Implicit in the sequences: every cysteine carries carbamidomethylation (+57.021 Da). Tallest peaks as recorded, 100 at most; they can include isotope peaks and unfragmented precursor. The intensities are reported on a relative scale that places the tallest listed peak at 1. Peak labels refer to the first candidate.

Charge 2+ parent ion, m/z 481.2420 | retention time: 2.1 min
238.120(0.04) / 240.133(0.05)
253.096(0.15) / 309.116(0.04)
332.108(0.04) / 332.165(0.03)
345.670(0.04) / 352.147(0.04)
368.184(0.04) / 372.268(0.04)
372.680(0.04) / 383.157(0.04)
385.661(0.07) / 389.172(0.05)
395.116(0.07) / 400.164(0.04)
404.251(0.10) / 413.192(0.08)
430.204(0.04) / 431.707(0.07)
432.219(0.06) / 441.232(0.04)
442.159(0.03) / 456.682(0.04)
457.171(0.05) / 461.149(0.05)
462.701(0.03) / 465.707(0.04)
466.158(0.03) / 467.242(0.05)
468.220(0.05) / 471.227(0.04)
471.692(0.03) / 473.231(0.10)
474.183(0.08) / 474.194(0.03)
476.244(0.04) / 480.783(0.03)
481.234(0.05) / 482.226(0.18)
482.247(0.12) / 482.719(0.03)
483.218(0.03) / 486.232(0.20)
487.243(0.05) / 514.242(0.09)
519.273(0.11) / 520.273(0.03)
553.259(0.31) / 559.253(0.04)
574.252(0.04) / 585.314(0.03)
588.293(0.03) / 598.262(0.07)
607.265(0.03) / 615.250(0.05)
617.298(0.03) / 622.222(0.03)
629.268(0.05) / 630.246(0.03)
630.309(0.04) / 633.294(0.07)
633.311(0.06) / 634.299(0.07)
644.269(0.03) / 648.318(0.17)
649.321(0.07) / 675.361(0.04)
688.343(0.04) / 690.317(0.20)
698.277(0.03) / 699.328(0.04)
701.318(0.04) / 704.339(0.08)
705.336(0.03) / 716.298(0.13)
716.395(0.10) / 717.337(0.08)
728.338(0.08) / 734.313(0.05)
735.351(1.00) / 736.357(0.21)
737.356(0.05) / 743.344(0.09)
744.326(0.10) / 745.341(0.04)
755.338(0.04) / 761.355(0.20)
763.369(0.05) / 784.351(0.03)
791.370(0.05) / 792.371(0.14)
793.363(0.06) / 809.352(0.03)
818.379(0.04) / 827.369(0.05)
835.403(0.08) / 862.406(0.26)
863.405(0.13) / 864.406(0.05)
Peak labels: 486.232 -> y4, 633.294 -> y5 +F, 761.355 -> y6 +Q, 862.406 -> y7 +T, 431.707 -> y7++, 476.244 -> b4, 728.338 -> b6 +HD, 468.220 -> y4-H2O, 743.344 -> y6-H2O, 744.326 -> y6-NH3, 863.405 -> y7 isotope, 864.406 -> y7 2nd isotope
Possible peptides:
#1 VTQFHDSK, secure
Elemental formula: C42H64N12O14
Monoisotopic mass: 960.4665 Da
Mass error: +3.1 ppm
Share of listed intensity explained: 17%
Observed mass: 960.469 Da
Specificity: one end was not made by the enzyme
Residues whose order the peaks leave open: H5-D6, S7-K8

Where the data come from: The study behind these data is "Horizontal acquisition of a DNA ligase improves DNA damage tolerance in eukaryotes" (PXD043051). The specimen is from Adineta vaga. Recorded for this sample: material: whole animal soluble protein extract. Cleavage enzyme: trypsin. Recorded on timsTOF Pro.